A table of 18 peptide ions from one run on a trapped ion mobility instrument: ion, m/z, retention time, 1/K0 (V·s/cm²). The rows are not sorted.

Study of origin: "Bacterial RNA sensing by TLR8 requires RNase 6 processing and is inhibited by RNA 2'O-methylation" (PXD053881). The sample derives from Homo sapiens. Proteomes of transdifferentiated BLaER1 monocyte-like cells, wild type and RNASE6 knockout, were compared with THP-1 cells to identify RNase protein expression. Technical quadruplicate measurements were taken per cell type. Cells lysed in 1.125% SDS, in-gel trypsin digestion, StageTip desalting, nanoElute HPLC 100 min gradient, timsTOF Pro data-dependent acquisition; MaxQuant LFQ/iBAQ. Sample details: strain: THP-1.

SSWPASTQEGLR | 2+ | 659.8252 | 33.7 min | 0.943
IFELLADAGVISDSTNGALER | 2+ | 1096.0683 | 87.2 min | 1.246
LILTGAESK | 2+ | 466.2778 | 23.3 min | 0.822
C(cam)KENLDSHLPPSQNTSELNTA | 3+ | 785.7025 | 35.9 min | 0.898
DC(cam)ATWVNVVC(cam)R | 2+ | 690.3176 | 60.3 min | 0.953
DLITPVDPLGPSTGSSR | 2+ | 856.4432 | 70.6 min | 1.073
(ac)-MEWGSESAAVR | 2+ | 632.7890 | 61.6 min | 0.963
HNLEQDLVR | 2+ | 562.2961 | 23.8 min | 0.888
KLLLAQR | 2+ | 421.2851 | 12.6 min | 0.797
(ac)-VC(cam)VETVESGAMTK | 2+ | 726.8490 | 46.4 min | 0.975
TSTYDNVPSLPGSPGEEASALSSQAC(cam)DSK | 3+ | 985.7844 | 68.2 min | 1.166
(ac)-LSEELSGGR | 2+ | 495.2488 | 26.9 min | 0.825
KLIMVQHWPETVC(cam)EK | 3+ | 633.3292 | 45.9 min | 0.861
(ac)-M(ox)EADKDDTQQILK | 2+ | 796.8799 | 29.8 min | 1.046
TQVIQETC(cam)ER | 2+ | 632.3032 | 12.8 min | 0.918
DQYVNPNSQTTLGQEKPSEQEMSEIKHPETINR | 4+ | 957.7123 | 48.0 min | 1.022
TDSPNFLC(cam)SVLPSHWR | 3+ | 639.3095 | 78.9 min | 0.902
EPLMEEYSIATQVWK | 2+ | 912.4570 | 82.2 min | 1.106